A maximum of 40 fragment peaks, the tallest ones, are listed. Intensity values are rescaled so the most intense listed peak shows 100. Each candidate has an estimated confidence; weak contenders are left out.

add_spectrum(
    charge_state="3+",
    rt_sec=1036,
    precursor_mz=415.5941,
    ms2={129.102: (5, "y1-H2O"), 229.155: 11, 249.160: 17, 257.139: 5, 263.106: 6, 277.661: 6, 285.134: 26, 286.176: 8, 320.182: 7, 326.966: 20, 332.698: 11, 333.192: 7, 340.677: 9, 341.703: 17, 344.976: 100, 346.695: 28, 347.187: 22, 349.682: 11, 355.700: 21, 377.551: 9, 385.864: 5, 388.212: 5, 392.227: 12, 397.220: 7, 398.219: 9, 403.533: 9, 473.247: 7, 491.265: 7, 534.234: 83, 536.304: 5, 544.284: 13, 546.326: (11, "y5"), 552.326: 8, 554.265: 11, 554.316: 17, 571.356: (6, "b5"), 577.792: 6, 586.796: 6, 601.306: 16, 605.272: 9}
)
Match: RLLSTKGTLQK (confidence 0.60)

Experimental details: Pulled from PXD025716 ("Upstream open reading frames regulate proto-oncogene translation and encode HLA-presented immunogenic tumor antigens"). The sample originates from Homo sapiens. Sample conditions: material: CD34-enriched hematopoietic progenitor cells from mobilized blood; clinical group: benign (no hematological malignancy); extract: HLA class I peptides (W6/32 immunoaffinity); method: nano-LC-MS/MS, Orbitrap Fusion Lumos, CID, positive. Digestion: none; peptides measured without protease treatment. For these spectra the fragmentation method was CID.